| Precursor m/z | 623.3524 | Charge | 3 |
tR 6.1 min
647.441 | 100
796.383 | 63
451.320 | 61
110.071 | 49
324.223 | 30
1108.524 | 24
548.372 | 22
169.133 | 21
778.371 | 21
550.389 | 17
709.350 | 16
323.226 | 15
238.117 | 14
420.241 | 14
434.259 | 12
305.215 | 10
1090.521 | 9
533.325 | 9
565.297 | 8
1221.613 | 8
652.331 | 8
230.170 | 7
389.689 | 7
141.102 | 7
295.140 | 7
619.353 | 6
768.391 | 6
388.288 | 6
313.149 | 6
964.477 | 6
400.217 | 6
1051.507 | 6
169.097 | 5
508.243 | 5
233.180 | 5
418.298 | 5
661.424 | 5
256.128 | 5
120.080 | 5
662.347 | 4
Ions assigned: {"451.320": "y1", "550.389": "y2", "647.441": "y3", "324.223": "y3(2+)", "434.259": "b1", "565.297": "b2", "652.331": "b3", "709.350": "b4", "796.383": "b5", "964.477": "b7", "1051.507": "b8", "1108.524": "b9", "1221.613": "b10", "778.371": "b5-H2O", "1090.521": "b9-H2O", "768.391": "a5", "141.102": "internal PA-CO", "169.097": "internal PA", "238.117": "internal SPA-H2O", "256.128": "internal SPA", "313.149": "internal GSPA", "305.215": "whole tag"}
Likeliest peptide: (+304.21)-EMSGSPASGIPVK(+304.21)
Estimated confidence: high, 99%
Alternative assignments: nothing close
Mods: a TMTpro tag on the N-terminus and a TMTpro tag on K13
Chemical formula: C69[13C]14H140N16[15N]4O25S
Calculated mass: 1867.0370 Da
Bonds covered: 11 of 12
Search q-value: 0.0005
Stretches of unproven order: P6-A7

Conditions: Source species: Homo sapiens. Recorded for this sample: run type: fraction series; material: spinal cord tissue; extract: high-pH reversed-phase peptide fraction; fraction: 87. Proteins were digested with trypsin. Spectra were acquired by HCD fragmentation; the instrument was Orbitrap Astral.